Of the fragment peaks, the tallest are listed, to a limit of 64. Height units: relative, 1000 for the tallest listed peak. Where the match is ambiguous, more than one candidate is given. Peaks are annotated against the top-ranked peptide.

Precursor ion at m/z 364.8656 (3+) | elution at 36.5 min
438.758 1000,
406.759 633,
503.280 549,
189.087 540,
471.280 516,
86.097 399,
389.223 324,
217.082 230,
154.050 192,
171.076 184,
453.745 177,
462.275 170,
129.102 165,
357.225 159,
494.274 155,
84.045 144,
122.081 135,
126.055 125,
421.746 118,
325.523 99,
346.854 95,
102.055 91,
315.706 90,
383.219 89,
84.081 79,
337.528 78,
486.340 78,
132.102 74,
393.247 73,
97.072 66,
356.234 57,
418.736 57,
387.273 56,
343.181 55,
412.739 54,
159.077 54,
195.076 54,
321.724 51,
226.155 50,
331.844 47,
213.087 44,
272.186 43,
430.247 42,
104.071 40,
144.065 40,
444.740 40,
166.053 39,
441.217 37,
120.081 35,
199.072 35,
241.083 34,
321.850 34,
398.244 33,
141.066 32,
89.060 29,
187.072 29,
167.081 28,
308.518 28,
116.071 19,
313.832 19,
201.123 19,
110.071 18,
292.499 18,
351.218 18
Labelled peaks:
- y3 +IRV, 387.273
- y4 +V, 486.340
- y5++ +R, 321.724
- y7++ +M[Oxidation]S, 438.758
- y8++ +E, 503.280
- b2 +SE, 217.082
- y6-H2O++, 356.234
- y7-CH4SO++, 406.759
- y7-NH3++, 430.247
- y8-CH4SO++, 471.280
- y8-H2O++, 494.274
- b2-H2O, 199.072
- a2, 189.087
- imm(E-H2O), 84.045
- imm(L/I), 86.097
- imm(E), 102.055
Proposed sequence: SEM[Oxidation]SRVIRV, 0.99
Monoisotopic mass: 1091.5757 Da
Precursor mass error: -0.7 ppm
Explained intensity: 56%
Cleavages seen: 5 of 8
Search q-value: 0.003
Source protein: Kinesin-like protein KIF20B (KIF20B, Q96Q89)
Location: 365-373
Neutral mass: 1091.575 Da

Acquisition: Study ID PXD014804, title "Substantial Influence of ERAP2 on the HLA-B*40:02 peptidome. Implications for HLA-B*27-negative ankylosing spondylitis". Species sampled: Homo sapiens. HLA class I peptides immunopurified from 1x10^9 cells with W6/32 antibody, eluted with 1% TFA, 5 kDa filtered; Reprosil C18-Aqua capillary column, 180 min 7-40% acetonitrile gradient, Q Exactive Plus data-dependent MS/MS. The sample: strain: HMy2.C1R transfected with HLA-B*40:02; material: B lymphoblastoid cells; extract: HLA class I-bound peptides (W6/32 immunoaffinity, acid elution). Protease treatment was omitted before the peptides were measured. The spectra were recorded with HCD fragmentation.